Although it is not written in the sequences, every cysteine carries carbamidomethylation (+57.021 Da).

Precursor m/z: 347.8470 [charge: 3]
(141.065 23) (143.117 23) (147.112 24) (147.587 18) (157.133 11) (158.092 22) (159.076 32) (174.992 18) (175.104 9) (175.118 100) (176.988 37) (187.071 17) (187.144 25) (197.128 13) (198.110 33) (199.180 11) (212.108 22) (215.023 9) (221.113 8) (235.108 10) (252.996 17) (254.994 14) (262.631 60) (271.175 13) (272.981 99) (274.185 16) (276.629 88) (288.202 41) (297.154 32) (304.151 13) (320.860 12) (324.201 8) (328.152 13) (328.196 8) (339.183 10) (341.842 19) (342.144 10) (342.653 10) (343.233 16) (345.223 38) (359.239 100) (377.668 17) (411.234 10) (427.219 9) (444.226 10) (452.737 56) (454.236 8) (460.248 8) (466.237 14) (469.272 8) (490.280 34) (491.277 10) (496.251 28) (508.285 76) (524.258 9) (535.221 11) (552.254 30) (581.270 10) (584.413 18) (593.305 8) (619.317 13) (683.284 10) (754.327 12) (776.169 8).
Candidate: HREEMALR 99%
Formula: C42H72N16O13S | Error: +0.6 ppm | Share of listed intensity explained: 41% | Bond coverage: 7 of 7 | From protein: Sperm-associated antigen 5 (SPAG5, Q96R06) | Protein positions: 569-576 | Protein's organism: Homo sapiens | Observed mass: 1040.519 Da | Order taken from the database: none
Fragment annotation:
ion	m/z
y3	359.239
y1	175.118
b4++	276.629
y7++	452.737
y2	288.202
y4	490.280
b4	552.254
y1-NH3	158.092
b3++	212.108
prec-H2O+++	341.842
b2++	147.587
b6++	377.668
y2-NH3	271.175
y5	619.317
b6	754.327
b4-NH3	535.221
y7-NH3++	444.226
b5	683.284
a4	524.258

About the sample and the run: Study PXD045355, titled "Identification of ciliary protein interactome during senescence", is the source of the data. Sampled organism(s): Homo sapiens. The study asks how the ciliary protein FBF1 moves from the ciliary base to the nucleus during senescence in stressed renal epithelial cells. BirA-based proximity labelling with FBF1 as bait (compared with BirA alone) was done in unirradiated cells and 10 days after ionizing radiation. APEX2 proximity labelling with CENEXIN1 (ODF2) as bait (compared with APEX2 alone) identified further interactors. Sample details: strain: RPTEC/TERT1; material: renal proximal tubular epithelial cells; genotype: APEX2 only; extract: streptavidin enrichment of biotinylated proteins. The sample was digested using trypsin. Source instrument: Q Exactive.